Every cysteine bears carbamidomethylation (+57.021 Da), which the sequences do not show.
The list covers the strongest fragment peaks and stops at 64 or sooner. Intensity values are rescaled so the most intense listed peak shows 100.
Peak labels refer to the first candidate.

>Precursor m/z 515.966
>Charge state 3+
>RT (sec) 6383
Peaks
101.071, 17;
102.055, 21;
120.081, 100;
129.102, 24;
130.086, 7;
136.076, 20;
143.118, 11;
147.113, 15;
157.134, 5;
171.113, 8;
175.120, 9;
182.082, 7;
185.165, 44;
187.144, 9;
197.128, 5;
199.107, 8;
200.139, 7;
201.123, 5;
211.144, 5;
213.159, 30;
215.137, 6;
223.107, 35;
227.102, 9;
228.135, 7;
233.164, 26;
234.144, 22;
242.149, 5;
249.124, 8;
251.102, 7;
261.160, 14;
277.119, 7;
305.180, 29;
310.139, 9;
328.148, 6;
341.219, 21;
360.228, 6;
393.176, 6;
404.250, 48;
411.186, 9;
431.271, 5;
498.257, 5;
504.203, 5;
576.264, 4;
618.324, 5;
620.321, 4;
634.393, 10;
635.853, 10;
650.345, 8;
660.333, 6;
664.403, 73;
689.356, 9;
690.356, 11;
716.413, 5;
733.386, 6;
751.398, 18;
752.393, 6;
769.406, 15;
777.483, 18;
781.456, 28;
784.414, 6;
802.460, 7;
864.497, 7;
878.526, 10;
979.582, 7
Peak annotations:
ion	m/z
imm(Q)	101.071
imm(E)	102.055
imm(F)	120.081
y1-H2O	129.102
y1-NH3	130.086
internal VA-CO	143.118
y1	147.113
internal VA	171.113
a2	185.165
internal TL-CO	187.144
internal TL-H2O	197.128
internal PE-CO	199.107
internal VQ-CO	200.139
b2	213.159
internal TL	215.137
internal PE	227.102
internal VQ	228.135
internal LF-CO	233.164
y2	234.144
internal LF	261.160
y3	305.180
internal PET-H2O	310.139
internal PET	328.148
b3	341.219
internal FIV	360.228
y4	404.250
b6-H2O	650.345
y6	664.403
b7-H2O	751.398
b7	769.406
y7	777.483
y8	878.526
y9	979.582
Possible peptides:
- LVQPETTLFIVASK (0.99)
PTMs: none
Molecular formula: C72H120N16O21
Calculated monoisotopic mass: 1544.8814 Da
Backbone bonds with an ion: 10 of 13
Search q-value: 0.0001
Neutral mass: 1544.876 Da
Residues whose order the peaks leave open: L1-V2, P4-E5, F9-I10

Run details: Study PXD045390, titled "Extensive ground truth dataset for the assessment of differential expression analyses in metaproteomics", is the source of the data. Proteolysis: trypsin. Mass spectrometer: Orbitrap Exploris 480. Fragmentation method: HCD.